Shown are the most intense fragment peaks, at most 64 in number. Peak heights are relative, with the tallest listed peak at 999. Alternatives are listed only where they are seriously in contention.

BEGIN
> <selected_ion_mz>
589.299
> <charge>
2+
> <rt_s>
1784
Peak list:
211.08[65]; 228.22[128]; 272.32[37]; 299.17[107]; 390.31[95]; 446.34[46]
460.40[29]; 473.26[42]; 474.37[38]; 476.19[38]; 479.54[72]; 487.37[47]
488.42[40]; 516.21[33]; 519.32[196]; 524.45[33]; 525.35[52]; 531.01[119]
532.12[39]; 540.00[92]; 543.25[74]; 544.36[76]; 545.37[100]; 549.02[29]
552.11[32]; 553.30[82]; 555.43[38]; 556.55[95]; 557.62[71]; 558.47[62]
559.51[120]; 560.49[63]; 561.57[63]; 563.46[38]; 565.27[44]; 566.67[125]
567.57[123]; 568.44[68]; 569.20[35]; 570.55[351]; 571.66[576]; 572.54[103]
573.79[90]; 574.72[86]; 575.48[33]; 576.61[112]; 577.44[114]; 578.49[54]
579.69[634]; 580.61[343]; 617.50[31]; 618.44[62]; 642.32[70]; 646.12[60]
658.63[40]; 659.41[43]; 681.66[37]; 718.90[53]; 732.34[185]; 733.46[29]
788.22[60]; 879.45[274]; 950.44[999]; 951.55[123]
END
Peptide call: VQAFNVENEK
Conf.: firm, 99%
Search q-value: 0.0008
Order taken from the database: N8-K10
Assignments: 211.08 is b2-NH3, 228.22 is b2, 299.17 is b3, 390.31 is y3, 446.34 is b4, 519.32 is y4, 531.01 is y9-H2O++, 540.00 is y9++, 543.25 is b5-NH3, 618.44 is y5, 642.32 is b6-NH3, 659.41 is b6, 732.34 is y6, 733.46 is y6 isotope, 879.45 is y7, 950.44 is y8, 951.55 is y8 isotope

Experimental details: The biological source of the sample is Magallana gigas. Recorded for this sample: material: gill mitochondria. Proteins were proteolysed with trypsin. Note that fragmentation was by CID. Fragments were measured at unit resolution, so match them within 0.5 m/z.